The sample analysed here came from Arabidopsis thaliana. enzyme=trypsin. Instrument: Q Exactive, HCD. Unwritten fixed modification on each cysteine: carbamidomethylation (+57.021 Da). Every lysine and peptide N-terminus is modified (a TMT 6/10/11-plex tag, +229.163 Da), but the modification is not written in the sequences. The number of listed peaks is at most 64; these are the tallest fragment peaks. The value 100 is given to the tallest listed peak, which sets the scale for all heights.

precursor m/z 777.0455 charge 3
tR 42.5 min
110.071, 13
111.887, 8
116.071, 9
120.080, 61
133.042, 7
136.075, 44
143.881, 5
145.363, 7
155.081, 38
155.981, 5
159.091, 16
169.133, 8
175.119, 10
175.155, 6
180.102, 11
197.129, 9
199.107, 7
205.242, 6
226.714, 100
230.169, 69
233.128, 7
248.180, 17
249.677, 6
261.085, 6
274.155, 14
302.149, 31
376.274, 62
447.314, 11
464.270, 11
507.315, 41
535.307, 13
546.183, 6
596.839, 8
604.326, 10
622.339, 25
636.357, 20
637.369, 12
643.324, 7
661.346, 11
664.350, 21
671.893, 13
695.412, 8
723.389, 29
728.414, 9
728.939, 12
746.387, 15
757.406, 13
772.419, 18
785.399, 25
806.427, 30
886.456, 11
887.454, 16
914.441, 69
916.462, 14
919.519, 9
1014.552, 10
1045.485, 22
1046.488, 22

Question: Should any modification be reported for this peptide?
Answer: Yes: oxidation on M12.

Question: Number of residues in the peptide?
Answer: It contains 16 residues.

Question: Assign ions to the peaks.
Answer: 120.080 (F immonium), 136.075 (Y immonium), 230.169 (cleaved tag), 302.149 (internal PGF), 376.274 (y1), 464.270 (b2), 507.315 (y2), 535.307 (b3), 604.326 (b4-H2O), 622.339 (b4), 636.357 (y3), 637.369 (y3 M+1), 723.389 (y4), 757.406 (a5), 785.399 (b5), 806.427 (y5-CH4SO), 886.456 (a6), 914.441 (b6), 919.519 (y6-CH4SO), 1045.485 (b7), 1046.488 (b7 M+1)

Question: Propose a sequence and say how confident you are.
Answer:
1. FSASYEMPGFLM[+15.9949]SEMK: high, 95%

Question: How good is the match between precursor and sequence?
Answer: Compared with the calculated m/z (777.0488), the error amounts to -4.3 ppm.